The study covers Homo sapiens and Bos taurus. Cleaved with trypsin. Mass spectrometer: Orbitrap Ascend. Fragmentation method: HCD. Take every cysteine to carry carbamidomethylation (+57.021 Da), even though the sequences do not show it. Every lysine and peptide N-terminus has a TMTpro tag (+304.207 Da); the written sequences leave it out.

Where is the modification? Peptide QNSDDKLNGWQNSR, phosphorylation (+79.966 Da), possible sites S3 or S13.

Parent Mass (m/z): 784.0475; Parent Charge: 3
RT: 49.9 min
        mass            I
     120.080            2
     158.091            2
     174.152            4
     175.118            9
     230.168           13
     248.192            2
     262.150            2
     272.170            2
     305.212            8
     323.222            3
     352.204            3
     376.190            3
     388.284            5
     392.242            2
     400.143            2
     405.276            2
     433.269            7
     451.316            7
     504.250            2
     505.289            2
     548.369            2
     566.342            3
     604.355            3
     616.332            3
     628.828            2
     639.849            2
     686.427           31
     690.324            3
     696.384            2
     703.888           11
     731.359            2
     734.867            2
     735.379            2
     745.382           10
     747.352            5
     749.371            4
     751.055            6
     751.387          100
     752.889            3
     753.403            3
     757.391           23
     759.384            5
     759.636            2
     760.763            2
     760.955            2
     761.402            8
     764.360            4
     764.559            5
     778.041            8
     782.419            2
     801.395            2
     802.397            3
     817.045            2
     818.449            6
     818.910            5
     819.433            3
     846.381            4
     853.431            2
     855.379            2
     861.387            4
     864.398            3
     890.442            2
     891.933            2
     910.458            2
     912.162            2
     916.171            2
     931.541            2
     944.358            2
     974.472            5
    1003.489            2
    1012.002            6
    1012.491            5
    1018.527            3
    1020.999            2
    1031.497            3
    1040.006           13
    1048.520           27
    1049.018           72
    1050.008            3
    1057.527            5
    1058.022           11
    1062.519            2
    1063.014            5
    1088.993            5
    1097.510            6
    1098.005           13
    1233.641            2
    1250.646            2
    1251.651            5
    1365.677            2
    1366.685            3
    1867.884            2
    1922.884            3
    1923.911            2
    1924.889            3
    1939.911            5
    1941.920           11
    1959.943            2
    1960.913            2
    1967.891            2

S3 accounts for y9^2 at 703.888, b7^2 at 745.382 and y10^2 at 761.402, which S13 cannot do. The modification is assigned to S3: QNS(ph)DDKLNGWQNSR.

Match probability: 99%
Fragment annotation: 175.118: y1 | 262.150: y2 | 376.190: y3 | 504.250: y4 | 690.324: y5 | 747.352: y6 | 861.387: y7 | 974.472: y8 | 703.888: y9^2 | 761.402: y10^2 | 818.910: y11^2 | 433.269: b1 | 944.358: b5 | 745.382: b7^2 | 802.397: b8^2 | 158.091: y1-NH3 | 752.889: y10-NH3^2 | 853.431: y12-H3PO4^2 | 910.458: y13-H3PO4^2 | 616.332: b3-H3PO4 | 731.359: b4-H3PO4 | 846.381: b5-H3PO4 | 639.849: b6-H3PO4^2 | 696.384: b7-H3PO4^2 | 753.403: b8-H3PO4^2 | 405.276: a1 | 751.387: parent-H3PO4^3 | 778.041: parent-H2O^3 | 305.212: tag ion